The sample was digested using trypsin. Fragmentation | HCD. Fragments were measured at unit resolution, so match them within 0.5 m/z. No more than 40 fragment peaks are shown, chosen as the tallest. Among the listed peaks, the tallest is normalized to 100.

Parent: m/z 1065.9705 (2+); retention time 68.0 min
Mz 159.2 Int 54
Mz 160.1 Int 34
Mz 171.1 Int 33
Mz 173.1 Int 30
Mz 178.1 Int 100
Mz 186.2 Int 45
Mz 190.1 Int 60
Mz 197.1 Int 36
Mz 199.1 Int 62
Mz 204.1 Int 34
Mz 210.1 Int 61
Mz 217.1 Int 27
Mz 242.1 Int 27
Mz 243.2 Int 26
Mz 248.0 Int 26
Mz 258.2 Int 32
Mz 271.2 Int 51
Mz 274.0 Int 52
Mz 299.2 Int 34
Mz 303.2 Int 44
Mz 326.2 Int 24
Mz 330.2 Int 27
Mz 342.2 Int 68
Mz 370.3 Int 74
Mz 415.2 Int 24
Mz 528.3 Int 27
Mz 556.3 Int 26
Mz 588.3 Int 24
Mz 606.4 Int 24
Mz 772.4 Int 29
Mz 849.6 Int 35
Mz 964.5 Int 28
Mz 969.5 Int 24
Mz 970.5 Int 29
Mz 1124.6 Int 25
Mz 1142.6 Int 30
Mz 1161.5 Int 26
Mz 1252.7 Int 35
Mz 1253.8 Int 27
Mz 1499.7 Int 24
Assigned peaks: 190.1 = y2+ +GN, 303.2 = y3+ +L, 186.2 = b3+ +GAG, 299.2 = b4+ +L, 370.3 = b5+ +A, 556.3 = b6+ +W, 849.6 = b9+ +GVH, 964.5 = b10+ +D, 1124.6 = b11+ +C[Carbamidomethyl], 1252.7 = b12+ +Q, 1499.7 = b14+ +SC[Carbamidomethyl], 173.1 = y2-NH3+, 271.2 = a4+, 342.2 = a5+, 528.3 = a6+ or y5-NH3+, 159.2 = immonium W, 1253.8 = b12+ 13C
Rank 1: GAGLAWGVHDC[Carbamidomethyl]QSC[Carbamidomethyl]SELLGN
Estimated probability: 99%
Formula: C88H135N27O31S2 | Monoisotopic mass: 2129.9259 Da | Share of listed intensity explained: 46% | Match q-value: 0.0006 | Specificity: one end was not made by the enzyme | Order not fixed by the main ion series: G1-G3, G7-H9, S13-C14, S15-L17, G19-N20